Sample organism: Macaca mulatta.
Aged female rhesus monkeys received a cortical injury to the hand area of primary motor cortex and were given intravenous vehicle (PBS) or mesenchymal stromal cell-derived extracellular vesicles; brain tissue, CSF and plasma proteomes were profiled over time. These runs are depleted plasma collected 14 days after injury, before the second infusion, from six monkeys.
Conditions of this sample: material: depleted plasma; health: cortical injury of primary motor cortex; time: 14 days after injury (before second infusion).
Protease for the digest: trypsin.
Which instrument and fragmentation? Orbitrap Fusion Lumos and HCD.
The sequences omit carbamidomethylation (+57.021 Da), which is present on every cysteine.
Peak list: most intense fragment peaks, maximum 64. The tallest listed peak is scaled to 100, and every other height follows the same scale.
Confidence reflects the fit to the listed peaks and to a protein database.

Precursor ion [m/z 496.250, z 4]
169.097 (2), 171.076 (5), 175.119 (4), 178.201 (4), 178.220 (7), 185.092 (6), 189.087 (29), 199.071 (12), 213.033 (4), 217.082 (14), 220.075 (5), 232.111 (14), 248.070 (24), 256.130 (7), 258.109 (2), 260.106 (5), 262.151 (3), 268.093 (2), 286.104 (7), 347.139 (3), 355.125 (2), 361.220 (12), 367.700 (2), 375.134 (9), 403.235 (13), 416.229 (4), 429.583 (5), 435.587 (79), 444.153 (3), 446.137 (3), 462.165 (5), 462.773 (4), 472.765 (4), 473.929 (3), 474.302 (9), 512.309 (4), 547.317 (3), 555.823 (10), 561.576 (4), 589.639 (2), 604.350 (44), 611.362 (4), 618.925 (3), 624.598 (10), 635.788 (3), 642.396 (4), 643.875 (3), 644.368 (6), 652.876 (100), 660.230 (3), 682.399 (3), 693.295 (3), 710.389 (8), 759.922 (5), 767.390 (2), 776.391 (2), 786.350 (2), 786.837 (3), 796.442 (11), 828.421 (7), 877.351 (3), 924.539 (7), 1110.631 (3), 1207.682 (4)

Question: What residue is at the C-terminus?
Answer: Residue: arginine (R).

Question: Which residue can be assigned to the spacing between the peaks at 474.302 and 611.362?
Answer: Observed difference: 137.060. Matching residue: histidine (H). Residue mass: 137.059.

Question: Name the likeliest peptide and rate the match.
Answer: DTSCVDPPSVKNAHIVSR
Certainty: 99%

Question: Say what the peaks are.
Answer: y12^2+ (652.876) | y12^3+ (435.587) | y11^2+ (604.350) | a2 (189.087) | int SC (248.070) | b2 (217.082) | int CV-28 (232.111) | y11^3+ (403.235) | b2-18 (199.071) | y3 (361.220) | y7 (796.442) | y10^2+ (555.823) | int CVD (375.134) | y4 (474.302) | y13^2+ (710.389) | b3-18 (286.104) | y8 (924.539) | int PS (185.092) | y12-17^2+ (644.368) | int SCVD (462.165) | int CV (260.106) | int SC-28 (220.075) | y14^2+ (759.922) | y5 (611.362) | y8^2+ (462.773) | y11 (1207.682) | y9^2+ (512.309) | y1 (175.119) | y10 (1110.631) | y12-18^2+ (643.875) | y2 (262.151) | int SCV (347.139) | b6-18 (660.230) | y6 (682.399) | y13^3+ (473.929) | b4-18 (446.137)

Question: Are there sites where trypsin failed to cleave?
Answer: The peptide has 1, after K11.